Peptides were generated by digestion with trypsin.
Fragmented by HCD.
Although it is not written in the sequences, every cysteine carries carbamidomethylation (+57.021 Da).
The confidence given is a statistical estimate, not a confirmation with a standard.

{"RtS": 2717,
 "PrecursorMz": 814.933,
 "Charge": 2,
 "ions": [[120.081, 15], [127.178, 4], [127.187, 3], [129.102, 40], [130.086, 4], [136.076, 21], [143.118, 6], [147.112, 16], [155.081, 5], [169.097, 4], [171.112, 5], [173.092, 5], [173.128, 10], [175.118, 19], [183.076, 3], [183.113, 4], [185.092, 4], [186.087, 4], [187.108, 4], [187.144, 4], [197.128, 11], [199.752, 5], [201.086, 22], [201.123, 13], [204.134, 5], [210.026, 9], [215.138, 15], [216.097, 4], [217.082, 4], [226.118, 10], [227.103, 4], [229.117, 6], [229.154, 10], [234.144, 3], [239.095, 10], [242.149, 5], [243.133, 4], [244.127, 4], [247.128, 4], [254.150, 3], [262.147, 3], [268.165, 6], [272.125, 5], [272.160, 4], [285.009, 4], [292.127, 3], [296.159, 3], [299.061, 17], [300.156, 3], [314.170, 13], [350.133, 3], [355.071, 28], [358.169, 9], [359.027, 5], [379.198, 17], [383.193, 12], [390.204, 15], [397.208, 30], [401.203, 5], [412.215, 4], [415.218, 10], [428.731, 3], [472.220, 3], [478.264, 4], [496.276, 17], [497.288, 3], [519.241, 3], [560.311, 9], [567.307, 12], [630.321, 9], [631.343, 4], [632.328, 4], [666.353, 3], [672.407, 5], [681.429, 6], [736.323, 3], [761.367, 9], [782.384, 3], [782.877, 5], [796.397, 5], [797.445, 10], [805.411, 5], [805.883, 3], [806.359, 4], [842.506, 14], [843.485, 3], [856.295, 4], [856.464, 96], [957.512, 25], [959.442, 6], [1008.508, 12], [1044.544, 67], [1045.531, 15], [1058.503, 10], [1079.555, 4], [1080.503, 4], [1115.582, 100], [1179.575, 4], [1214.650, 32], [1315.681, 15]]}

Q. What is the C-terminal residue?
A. Residue: arginine (R).

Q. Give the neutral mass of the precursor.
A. Result 1627.851 Da; calc: (m/z − 1.00728) × 2.

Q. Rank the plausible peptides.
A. EALTVASTPQAGLSQR
Confidence: 0.99

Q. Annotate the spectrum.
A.
y_1+ 175.118
y_3+ 390.204
y_5+ 560.311
y_6+ 631.343
y_8+ 856.464
y_8++ 428.731
y_9+ 957.512
y_10+ 1044.544
y_11+ 1115.582
y_12+ 1214.650
y_13+ 1315.681
b_2+ 201.086
b_3+ 314.170
b_4+ 415.218
b_2-H2O+ 183.076
b_3-H2O+ 296.159
b_4-H2O+ 397.208
b_5-H2O+ 496.276
b_6-H2O+ 567.307
a_2+ 173.092
internal VA-CO 143.118
internal VA 171.112
internal TV-CO 173.128
internal TV-H2O 183.113
internal LT-CO 187.144
internal LT-H2O 197.128
internal TV 201.123
internal LT 215.138
internal SQ 216.097
internal PQ 226.118
internal AGL 242.149
internal TVA-H2O 254.150
internal TVA 272.160